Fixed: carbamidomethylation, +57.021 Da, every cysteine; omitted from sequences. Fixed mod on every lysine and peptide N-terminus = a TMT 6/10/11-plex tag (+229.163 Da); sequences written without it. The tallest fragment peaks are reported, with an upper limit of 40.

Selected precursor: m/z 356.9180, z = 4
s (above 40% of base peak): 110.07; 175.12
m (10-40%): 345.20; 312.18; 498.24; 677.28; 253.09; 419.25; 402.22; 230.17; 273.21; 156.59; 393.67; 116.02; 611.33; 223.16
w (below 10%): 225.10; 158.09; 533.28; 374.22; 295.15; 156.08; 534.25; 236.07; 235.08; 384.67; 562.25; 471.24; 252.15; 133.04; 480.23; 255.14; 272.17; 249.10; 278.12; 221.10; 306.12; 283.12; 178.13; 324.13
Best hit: DGCDHIGEHR (firm)
Mods: only the fixed ones
Mass error: -2.6 ppm
Measured neutral mass: 1423.643 Da
Order not shown by the fragments: G7-E8
Ions assigned: H immonium (110.07) | C(cam) immonium (133.04) | y2^2 (156.59) | y1-NH3 (158.09) | y1 (175.12) | DH-CO internal (225.10) | whole tag (230.17) | DH internal (253.09) | y2-NH3 (295.15) | GEH-H2O internal (306.12) | y2 (312.18) | GEH internal (324.13) | b1 (345.20) | a2 (374.22) | b2 (402.22) | y4-H2O (480.23) | y4 (498.24) | a3 (534.25) | b3 (562.25) | y5 (611.33) | b4 (677.28)

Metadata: Organisms in this study: Homo sapiens and Mus musculus. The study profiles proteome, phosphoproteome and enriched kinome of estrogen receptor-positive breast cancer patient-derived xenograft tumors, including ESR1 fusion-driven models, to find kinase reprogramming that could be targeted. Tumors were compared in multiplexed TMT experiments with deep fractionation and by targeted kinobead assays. Sample details: material: patient-derived xenograft tumor; clinical group: ER-positive breast cancer; fraction: 04. Proteins were subjected to digestion with trypsin. These are HCD spectra acquired on LTQ Orbitrap.